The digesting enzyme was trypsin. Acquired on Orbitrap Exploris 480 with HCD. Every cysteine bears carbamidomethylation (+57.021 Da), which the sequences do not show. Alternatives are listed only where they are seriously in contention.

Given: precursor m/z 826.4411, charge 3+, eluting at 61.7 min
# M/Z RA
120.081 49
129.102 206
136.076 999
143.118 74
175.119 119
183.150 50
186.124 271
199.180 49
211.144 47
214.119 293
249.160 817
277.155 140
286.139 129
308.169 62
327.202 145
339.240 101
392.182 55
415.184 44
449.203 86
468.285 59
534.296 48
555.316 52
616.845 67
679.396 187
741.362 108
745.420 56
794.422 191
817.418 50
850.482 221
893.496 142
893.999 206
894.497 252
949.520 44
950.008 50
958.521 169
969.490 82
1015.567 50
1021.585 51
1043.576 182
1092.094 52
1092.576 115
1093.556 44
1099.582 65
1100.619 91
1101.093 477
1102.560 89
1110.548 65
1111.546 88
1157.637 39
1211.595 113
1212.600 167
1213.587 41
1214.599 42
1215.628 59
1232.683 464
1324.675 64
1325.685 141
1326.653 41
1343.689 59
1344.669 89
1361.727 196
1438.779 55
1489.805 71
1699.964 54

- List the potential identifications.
  YIDGLESPLKEPNKVDMIIFR
Assignment confidence: 99%

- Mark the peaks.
  120.081 → immonium F
136.076 → immonium Y
175.119 → y1
183.150 → int PL-CO
211.144 → int PL
249.160 → a2
277.155 → b2
286.139 → int IDG
339.240 → int PLK
392.182 → b3
415.184 → int DGLE
449.203 → b4
468.285 → int PLKE
616.845 → y10^2
679.396 → y5
745.420 → y12^2
794.422 → y6
850.482 → y14^2
893.496 → y7
893.999 → y15^2
894.497 → y15^2+i
949.520 → y16-H2O^2
950.008 → y16-NH3^2
958.521 → y16^2
1021.585 → y8
1043.576 → y18^2
1092.094 → y19-H2O^2
1092.576 → y19-NH3^2
1099.582 → b10-NH3
1101.093 → y19^2
1157.637 → y20^2
1232.683 → y10
1324.675 → b12-H2O
1361.727 → y11
1489.805 → y12
1699.964 → y14